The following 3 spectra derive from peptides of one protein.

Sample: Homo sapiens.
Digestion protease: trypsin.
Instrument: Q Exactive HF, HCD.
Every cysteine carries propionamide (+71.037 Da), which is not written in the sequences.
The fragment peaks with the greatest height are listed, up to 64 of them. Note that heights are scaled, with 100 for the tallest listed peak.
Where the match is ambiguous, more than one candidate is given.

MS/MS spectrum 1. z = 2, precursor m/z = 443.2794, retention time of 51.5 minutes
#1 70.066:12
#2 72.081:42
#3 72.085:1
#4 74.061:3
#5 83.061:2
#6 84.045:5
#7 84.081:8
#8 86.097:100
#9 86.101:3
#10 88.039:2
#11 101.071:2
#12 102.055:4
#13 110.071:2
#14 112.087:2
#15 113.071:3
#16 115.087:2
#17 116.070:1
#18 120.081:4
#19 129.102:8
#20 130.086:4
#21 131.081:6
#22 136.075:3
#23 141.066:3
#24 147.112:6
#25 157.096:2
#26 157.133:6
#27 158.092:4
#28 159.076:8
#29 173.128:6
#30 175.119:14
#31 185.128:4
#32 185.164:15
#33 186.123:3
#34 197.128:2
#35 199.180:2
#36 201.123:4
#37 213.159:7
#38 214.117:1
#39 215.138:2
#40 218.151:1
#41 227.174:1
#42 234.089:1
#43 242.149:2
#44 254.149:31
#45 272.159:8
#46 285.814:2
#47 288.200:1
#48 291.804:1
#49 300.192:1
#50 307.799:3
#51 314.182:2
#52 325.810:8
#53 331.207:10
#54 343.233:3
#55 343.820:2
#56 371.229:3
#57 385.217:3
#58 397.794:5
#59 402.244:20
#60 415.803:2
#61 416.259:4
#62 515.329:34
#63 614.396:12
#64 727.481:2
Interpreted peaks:
  175.119 y1
  331.207 y3
  402.244 y4
  515.329 y5
  614.396 y6
  727.481 y7
  159.076 b2
  272.159 b3
  371.229 b4
  158.092 y1-NH3
  314.182 y3-NH3
  385.217 y4-NH3
  141.066 b2-H2O
  254.149 b3-H2O
  131.081 a2
  343.233 a4
  129.102 internal GV-CO
  157.096 internal GV
  157.133 internal IA-CO
  173.128 internal SL-CO
  185.128 internal IA
  185.164 internal LV-CO
  201.123 internal SL
  213.159 internal LV
  242.149 internal IAG
  300.192 internal SLV
  72.081 V immonium
  86.097 L/I immonium
  112.087 R-NH3 immonium
Peptide matches: {"ASLVIAGVR": "99%"}

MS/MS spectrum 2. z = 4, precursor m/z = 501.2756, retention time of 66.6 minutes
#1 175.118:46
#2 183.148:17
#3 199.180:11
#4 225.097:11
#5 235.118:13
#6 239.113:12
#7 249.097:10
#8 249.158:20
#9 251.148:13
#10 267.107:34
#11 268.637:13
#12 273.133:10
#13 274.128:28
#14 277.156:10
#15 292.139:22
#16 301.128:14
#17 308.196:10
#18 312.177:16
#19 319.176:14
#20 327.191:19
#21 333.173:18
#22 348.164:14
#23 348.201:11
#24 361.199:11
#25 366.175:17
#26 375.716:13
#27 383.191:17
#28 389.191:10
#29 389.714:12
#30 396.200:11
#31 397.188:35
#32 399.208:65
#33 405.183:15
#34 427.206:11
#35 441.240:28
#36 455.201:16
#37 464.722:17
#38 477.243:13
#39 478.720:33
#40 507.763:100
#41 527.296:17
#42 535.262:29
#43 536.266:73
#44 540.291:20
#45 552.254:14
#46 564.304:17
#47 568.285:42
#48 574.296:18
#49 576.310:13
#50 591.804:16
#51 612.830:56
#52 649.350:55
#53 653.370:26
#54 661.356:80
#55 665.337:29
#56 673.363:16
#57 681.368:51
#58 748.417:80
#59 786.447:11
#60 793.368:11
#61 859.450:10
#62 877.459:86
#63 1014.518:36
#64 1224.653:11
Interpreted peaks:
  175.118 y1
  312.177 y2
  399.208 y3
  536.266 y4
  268.637 y4^2
  649.350 y5
  748.417 y6
  877.459 y7
  1014.518 y8
  507.763 y8^2
  564.304 y9^2
  1224.653 y10
  612.830 y10^2
  661.356 y11^2
  441.240 y11^3
  292.139 b3
  455.201 b4
  568.285 b5
  681.368 b6
  389.714 b7^2
  859.450 y7-H2O
  274.128 b3-H2O
  427.206 a4
  540.291 a5
  653.370 a6
  225.097 internal HS
  235.118 internal PH
  239.113 internal HE-CO
  249.097 internal HE-H2O
  249.158 internal YL-CO
  251.148 internal IH
  267.107 internal HE
  273.133 internal HY-CO
  277.156 internal YL
  301.128 internal HY
  308.196 internal LPP
  348.164 internal HEV-H2O
  348.201 internal PIH
  366.175 internal HEV
  477.243 internal PIHE
  527.296 internal HYLL
  574.296 internal PPIHE
  576.310 internal PIHEV
  673.363 internal PPIHEV
Peptide matches: {"GPHYLLPPIHEVIHSHR": "99%"}

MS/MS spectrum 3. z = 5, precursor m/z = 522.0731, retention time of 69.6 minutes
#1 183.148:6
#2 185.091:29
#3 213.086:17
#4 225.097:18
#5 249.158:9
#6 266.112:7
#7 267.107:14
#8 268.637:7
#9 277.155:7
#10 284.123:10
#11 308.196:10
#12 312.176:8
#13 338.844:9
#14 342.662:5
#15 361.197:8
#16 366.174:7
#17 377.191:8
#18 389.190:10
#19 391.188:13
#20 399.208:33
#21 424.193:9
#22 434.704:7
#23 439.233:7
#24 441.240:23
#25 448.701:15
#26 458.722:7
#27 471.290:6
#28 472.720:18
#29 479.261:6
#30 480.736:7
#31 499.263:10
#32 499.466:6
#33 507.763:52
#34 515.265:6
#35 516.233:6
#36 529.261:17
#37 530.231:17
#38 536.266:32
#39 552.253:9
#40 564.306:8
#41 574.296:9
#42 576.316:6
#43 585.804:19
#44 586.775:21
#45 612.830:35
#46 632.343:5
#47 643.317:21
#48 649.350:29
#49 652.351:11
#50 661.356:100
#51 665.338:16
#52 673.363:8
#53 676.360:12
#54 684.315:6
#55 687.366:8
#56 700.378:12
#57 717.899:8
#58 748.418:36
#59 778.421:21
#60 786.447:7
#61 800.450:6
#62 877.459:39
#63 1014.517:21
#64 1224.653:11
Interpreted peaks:
  312.176 y2
  399.208 y3
  536.266 y4
  268.637 y4^2
  649.350 y5
  748.418 y6
  877.459 y7
  439.233 y7^2
  1014.517 y8
  507.763 y8^2
  338.844 y8^3
  564.306 y9^2
  1224.653 y10
  612.830 y10^2
  661.356 y11^2
  441.240 y11^3
  717.899 y12^2
  700.378 y18^3
  213.086 b2
  284.123 b3
  448.701 b9^2
  530.231 b10^2
  586.775 b11^2
  643.317 b12^2
  652.351 y11-H2O^2
  266.112 b3-H2O
  185.091 a2
  225.097 internal SH
  249.158 internal YL-CO
  267.107 internal HE
  277.155 internal YL
  308.196 internal LPP
  366.174 internal HEV
  389.190 internal HPGP
  479.261 internal IHEV
  552.253 internal PGPHY
  574.296 internal PPIHE
  665.338 internal PGPHYL
  673.363 internal PPIHEV
Peptide matches: {"DPASHPGPHYLLPPIHEVIHSHR": "99%"}

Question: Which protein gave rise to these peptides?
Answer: Hyaluronan and proteoglycan link protein 2 (HAPLN2, Q9GZV7).

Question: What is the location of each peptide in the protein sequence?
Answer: DPASHPGPHYLLPPIHEVIHSHR (27-49), GPHYLLPPIHEVIHSHR (33-49), ASLVIAGVR (111-119).

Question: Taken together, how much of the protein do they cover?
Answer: Covered residues: 32/340 (9%).